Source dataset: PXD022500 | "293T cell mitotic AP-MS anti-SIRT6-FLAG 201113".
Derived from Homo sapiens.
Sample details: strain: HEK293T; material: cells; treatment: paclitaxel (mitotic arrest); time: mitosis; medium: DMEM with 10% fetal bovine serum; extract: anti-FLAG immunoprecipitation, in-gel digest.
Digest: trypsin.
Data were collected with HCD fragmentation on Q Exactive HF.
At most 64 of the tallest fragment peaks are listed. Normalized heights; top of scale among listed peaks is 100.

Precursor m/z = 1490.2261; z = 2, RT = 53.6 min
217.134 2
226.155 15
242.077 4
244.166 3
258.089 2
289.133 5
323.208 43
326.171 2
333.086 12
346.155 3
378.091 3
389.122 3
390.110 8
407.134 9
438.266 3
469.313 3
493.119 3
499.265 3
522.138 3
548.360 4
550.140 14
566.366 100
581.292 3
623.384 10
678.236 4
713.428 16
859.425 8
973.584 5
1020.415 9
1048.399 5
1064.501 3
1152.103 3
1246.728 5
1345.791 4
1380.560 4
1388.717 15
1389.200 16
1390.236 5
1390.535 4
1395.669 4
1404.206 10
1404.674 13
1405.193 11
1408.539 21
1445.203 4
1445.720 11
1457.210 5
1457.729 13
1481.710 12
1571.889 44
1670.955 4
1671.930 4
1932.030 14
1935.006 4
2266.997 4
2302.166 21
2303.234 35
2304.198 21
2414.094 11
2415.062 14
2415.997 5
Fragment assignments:
y2-H2O 226.155
y2 244.166
internal PC[Carbamidomethyl] 258.089
internal C[Carbamidomethyl]K 289.133
internal PPK 323.208
internal VPE 326.171
b2 333.086
internal GC[Carbamidomethyl]K 346.155
internal C[Carbamidomethyl]GC[Carbamidomethyl] 378.091
b3 390.110
y4 469.313
b4 550.140
y5 566.366
b5 678.236
y6 713.428
y8 973.584
b8 1048.399
y11 1246.728
y12 1345.791
a11 1380.560
b11-H2O 1390.535
y24-NH3++ 1395.669
y24++ 1404.206
b11 1408.539
precursor-NH3++ 1481.710
y14 1571.889
y15 1670.955
y17 1932.030
b19 2266.997
y20 2302.166
b20 2414.094
Leading candidate: [Carbamidomethyl]-DC[Carbamidomethyl]GC[Carbamidomethyl]KPC[Carbamidomethyl]IC[Carbamidomethyl]TVPEVSSVFIFPPKPK - fair; or D[Carbamidomethyl]C[Carbamidomethyl]GC[Carbamidomethyl]KPC[Carbamidomethyl]IC[Carbamidomethyl]TVPEVSSVFIFPPKPK - speculative
These differ only in where the modification sits.
Observed mass: 2978.438 Da